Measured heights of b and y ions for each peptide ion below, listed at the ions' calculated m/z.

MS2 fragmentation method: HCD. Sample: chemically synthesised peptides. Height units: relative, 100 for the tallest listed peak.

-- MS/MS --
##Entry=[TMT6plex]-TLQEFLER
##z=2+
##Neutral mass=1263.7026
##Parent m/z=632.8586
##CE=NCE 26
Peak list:
- 175.1190:100.0 <y1>
- 1090.5981:75.0 <b7>
- 701.4031:73.0 <b4>
- 564.3140:51.0 <y4>
- 848.4716:44.0 <b5>
- 961.5556:38.0 <b6>
- 331.2179:25.0 <b1>
- 934.4993:25.0 <y7>
- 444.3019:14.0 <b2>
- 572.3605:13.0 <b3>
- 821.4152:13.0 <y6>
- 693.3566:7.0 <y5>
- 304.1616:4.0 <y2>
- 417.2456:4.0 <y3>

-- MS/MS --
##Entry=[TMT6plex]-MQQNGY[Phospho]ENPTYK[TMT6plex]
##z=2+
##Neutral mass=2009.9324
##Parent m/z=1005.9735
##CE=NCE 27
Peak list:
- 376.2757:100.0 <y1>
- 737.4395:82.0 <y4>
- 539.3391:40.0 <y2>
- 361.2107:36.0 <b1>
- 489.2693:33.0 <b2>
- 851.4824:33.0 <y5>
- 617.3278:31.0 <b3>
- 1274.5074:31.0 <b8>
- 731.3708:29.0 <b4>
- 1160.4645:16.0 <b7>
- 1280.5762:13.0 <y8>
- 980.5250:12.0 <y6>
- 788.3922:10.0 <b5>
- 825.8718:8.0 <y11^2>
- 1031.4219:7.0 <b6>
- 1635.6711:7.0 <b11>
- 640.3867:4.0 <y3>

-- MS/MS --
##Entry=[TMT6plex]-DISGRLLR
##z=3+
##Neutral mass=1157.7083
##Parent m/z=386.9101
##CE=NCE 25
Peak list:
- 407.7665:100.0 <y7^2>
- 345.1971:48.0 <b1>
- 175.1190:23.0 <y1>
- 492.8056:20.0 <b7^2>
- 379.7216:19.0 <b5^2>
- 458.2812:19.0 <b2>
- 401.2871:16.0 <y3>
- 288.2030:8.0 <y2>
- 436.2636:8.0 <b6^2>
- 545.3132:5.0 <b3>
- 602.3347:4.0 <b4>
- 307.7085:3.0 <y5^2>
- 351.2245:3.0 <y6^2>
- 201.1472:2.0 <y3^2>
- 279.1977:1.0 <y4^2>

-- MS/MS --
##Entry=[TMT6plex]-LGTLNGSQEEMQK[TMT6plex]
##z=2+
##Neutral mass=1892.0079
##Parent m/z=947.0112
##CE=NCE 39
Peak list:
- 376.2757:100.0 <y1>
- 343.2543:90.0 <b1>
- 501.3234:53.0 <b3>
- 400.2757:48.0 <b2>
- 504.3343:26.0 <y2>
- 728.4504:26.0 <b5>
- 614.4075:17.0 <b4>
- 635.3748:16.0 <y3>
- 872.5039:16.0 <b7>
- 785.4719:14.0 <b6>
- 764.4174:9.0 <y4>
- 1000.5625:9.0 <b8>
- 1129.6051:9.0 <b9>
- 893.4600:8.0 <y5>
- 1165.5720:7.0 <y8>
- 1258.6477:6.0 <b10>
- 747.3770:4.0 <y11^2>

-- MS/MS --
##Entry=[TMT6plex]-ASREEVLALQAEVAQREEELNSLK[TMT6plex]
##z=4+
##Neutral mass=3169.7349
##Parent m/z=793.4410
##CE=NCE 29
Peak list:
- 922.9994:100.0 <y14^2>
- 663.8826:85.4 <b10^2>
- 763.9224:74.6 <b12^2>
- 543.3113:65.5 <b8^2>
- 376.2757:63.6 <y1>
- 987.0287:63.6 <y15^2>
- 887.4808:60.0 <y13^2>
- 599.8533:58.2 <b9^2>
- 822.9595:58.2 <y12^2>
- 699.4011:45.5 <b11^2>
- 690.4348:40.0 <y4>
- 401.7165:38.2 <b5^2>
- 507.7927:38.2 <b7^2>
- 773.4254:38.2 <y11^2>
- 576.3918:34.5 <y3>
- 813.4567:30.9 <b13^2>
- 489.3598:29.1 <y2>
- 790.0817:29.1 <b19^3>
- 865.7907:29.1 <b21^3>
- 1043.5707:29.1 <y16^2>
- 1079.0892:27.3 <y17^2>
- 747.0675:23.6 <b18^3>
- 803.5188:23.6 <y5>
- 827.7764:23.6 <b20^3>
- 894.8014:23.6 <b22^3>
- 932.5614:20.0 <y6>
- 1085.6152:18.2 <b8>
- 451.2507:16.4 <b6^2>
- 1184.6189:16.4 <b19^2>
- 848.9752:14.6 <b14^2>
- 1198.6993:14.6 <b9>
- 1135.6313:12.7 <y18^2>
- 661.0391:10.9 <b16^3>
- 737.9068:10.9 <y10^2>
- 1014.5781:10.9 <b7>
- 1190.6466:10.9 <y8>
- 1241.1610:10.9 <b20^2>
- 337.1952:9.1 <b4^2>
- 704.0533:7.3 <b17^3>
- 913.0045:7.3 <b15^2>
- 1061.6040:7.3 <y7>
- 272.6739:5.5 <b3^2>
- 673.8775:5.5 <y9^2>
- 901.4941:5.5 <b6>
- 1298.1824:5.5 <b21^2>
- 1326.7579:5.5 <b10>
- 1341.6985:5.5 <b22^2>
- 345.7210:3.6 <y4^2>
- 757.4233:3.6 <y18^3>
- 957.5189:3.6 <y23^3>
- 1055.5763:3.6 <b17^2>
- 1120.0977:3.6 <b18^2>
- 1249.6868:3.6 <y20^2>
- 1398.2405:3.6 <b23^2>
- 301.2073:1.8 <b1>
- 658.3549:1.8 <y15^3>
- 833.4603:1.8 <y20^3>

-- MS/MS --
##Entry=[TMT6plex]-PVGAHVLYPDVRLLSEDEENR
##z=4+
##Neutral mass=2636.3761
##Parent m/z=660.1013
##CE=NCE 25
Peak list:
- 680.3468:100.0 <y11^2>
- 924.4603:55.0 <y15^2>
- 639.8558:49.0 <b10^2>
- 346.2081:44.0 <b5^2>
- 395.7423:44.0 <b6^2>
- 786.3867:41.0 <y13^2>
- 452.2843:34.0 <b7^2>
- 867.9183:32.0 <y14^2>
- 533.8160:28.0 <b8^2>
- 973.9945:16.0 <y16^2>
- 554.3500:8.0 <b4>
- 691.4089:8.0 <b5>
- 289.1619:4.0 <y2>
- 697.7194:4.0 <b17^3>
- 547.2471:3.0 <y4>
- 695.3517:3.0 <y17^3>
- 783.7478:3.0 <b19^3>
- 903.5613:3.0 <b7>
- 175.1190:2.0 <y1>
- 524.5935:2.0 <y13^3>
- 790.4773:2.0 <b6>
- 418.2045:1.0 <y3>
- 737.8602:1.0 <y12^2>
- 1066.6246:1.0 <b8>

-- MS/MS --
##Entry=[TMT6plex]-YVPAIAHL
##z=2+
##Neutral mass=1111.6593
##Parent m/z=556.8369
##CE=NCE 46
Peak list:
- 492.3019:100.0 <b2>
- 393.2336:90.0 <b1>
- 660.3918:64.0 <b4>
- 269.1608:31.0 <y2>
- 773.4759:12.0 <b5>
- 589.3547:10.0 <b3>
- 491.2896:5.0 <b7^2>
- 340.1979:4.0 <y3>
- 844.5130:3.0 <b6>

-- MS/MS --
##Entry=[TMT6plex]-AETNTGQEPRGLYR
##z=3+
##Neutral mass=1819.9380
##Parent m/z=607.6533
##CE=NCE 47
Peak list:
- 175.1190:100.0 <y1>
- 381.2245:74.0 <y6^2>
- 430.2499:66.0 <b2>
- 301.2073:44.0 <b1>
- 508.2878:40.0 <y4>
- 531.2976:37.0 <b3>
- 645.3405:34.0 <b4>
- 338.1823:17.0 <y2>
- 803.4097:12.0 <b6>
- 746.3882:8.0 <b5>
- 451.2664:6.0 <y3>
- 761.4417:5.0 <y6>
- 931.4683:5.0 <b7>
- 332.6981:4.0 <y5^2>
- 696.3549:4.0 <y12^2>
- 538.2858:3.0 <y9^2>
- 588.8096:3.0 <y10^2>
- 1060.5109:3.0 <b8>
- 645.8311:2.0 <y11^2>
- 657.3360:2.0 <b10^2>
- 742.3887:2.0 <b12^2>
- 760.8762:2.0 <y13^2>
- 685.8467:1.0 <b11^2>
- 823.9204:1.0 <b13^2>

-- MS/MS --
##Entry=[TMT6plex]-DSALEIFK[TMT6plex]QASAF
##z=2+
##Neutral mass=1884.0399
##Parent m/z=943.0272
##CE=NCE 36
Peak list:
- 745.3929:100.0 <b5>
- 345.1971:71.0 <b1>
- 745.9346:63.0 <b9^2>
- 503.2663:61.0 <b3>
- 681.9053:58.0 <b8^2>
- 781.4531:54.0 <b10^2>
- 824.9692:53.0 <b11^2>
- 858.4770:46.0 <b6>
- 616.3503:44.0 <b4>
- 432.2292:40.0 <b2>
- 1027.5774:29.0 <y7>
- 880.5090:28.0 <y6>
- 1005.5454:25.0 <b7>
- 860.4877:20.0 <b12^2>
- 1140.6615:18.0 <y8>
- 1269.7041:9.0 <y9>
- 1540.8573:7.0 <y12>
- 1382.7881:6.0 <y10>
- 237.1234:3.0 <y2>

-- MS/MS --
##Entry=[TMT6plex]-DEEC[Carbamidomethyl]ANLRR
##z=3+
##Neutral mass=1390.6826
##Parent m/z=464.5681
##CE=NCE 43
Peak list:
- 175.1190:100.0 <y1>
- 474.2397:85.0 <b2>
- 603.2823:70.0 <b3>
- 345.1971:57.0 <b1>
- 763.3130:21.0 <b4>
- 395.2111:20.0 <y6^2>
- 459.7323:12.0 <y7^2>
- 315.1957:9.0 <y5^2>
- 222.6557:6.0 <y3^2>
- 558.3470:6.0 <y4>
- 834.3501:6.0 <b5>
- 948.3930:6.0 <b6>
- 331.2201:3.0 <y2>
- 444.3041:3.0 <y3>
- 166.1137:2.0 <y2^2>
- 279.6772:2.0 <y4^2>

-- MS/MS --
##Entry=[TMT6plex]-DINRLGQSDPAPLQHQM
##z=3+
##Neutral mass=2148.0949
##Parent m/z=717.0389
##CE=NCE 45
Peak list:
- 614.8278:100.0 <b9^2>
- 345.1971:26.0 <b1>
- 698.8727:17.0 <b11^2>
- 663.3542:14.0 <b10^2>
- 458.2812:11.0 <b2>
- 1228.6483:10.0 <b9>
- 150.0583:8.0 <y1>
- 572.3242:7.0 <b3>
- 557.3143:6.0 <b8^2>
- 364.7163:5.0 <b4^2>
- 415.1758:5.0 <y3>
- 513.7983:5.0 <b7^2>
- 278.1169:3.0 <y2>
- 449.7690:3.0 <b6^2>
- 728.4252:2.0 <b4>
- 747.3991:2.0 <b12^2>
- 1000.5292:2.0 <b16^2>
- 1396.7382:2.0 <b11>
- 421.2583:1.0 <b5^2>